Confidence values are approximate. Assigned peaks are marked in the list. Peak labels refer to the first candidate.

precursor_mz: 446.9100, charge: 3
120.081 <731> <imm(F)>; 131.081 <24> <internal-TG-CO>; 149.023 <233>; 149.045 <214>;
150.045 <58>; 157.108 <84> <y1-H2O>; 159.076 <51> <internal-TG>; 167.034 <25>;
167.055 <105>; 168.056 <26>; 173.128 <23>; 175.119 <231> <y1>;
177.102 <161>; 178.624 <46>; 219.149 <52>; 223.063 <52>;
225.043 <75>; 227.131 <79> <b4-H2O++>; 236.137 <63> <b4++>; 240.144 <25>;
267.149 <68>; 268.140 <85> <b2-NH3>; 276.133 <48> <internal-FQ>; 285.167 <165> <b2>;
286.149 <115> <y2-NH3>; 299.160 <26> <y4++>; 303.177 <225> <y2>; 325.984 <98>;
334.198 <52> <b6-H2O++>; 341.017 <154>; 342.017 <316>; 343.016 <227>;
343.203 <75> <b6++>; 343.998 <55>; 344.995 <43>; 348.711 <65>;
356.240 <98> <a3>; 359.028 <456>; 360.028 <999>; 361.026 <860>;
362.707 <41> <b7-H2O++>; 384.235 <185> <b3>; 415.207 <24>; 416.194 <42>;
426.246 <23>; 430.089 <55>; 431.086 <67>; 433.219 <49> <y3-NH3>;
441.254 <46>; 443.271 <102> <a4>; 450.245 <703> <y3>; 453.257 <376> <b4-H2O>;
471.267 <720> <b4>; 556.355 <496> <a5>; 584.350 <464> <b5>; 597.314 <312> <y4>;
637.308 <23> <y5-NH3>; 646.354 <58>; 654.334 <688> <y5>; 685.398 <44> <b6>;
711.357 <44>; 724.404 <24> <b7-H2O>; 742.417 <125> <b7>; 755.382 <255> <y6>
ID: RQVSITGFFQR
Estimated confidence: highly likely, 90%
PTMs: none
Bond coverage: 9 of 10
Protein match: DNA polymerase delta subunit 3 (POLD3, Q15054)
Residues: 455-465
Stretches of unproven order: R1-Q2

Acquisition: Species: Homo sapiens. The peptide ions were fragmented by HCD.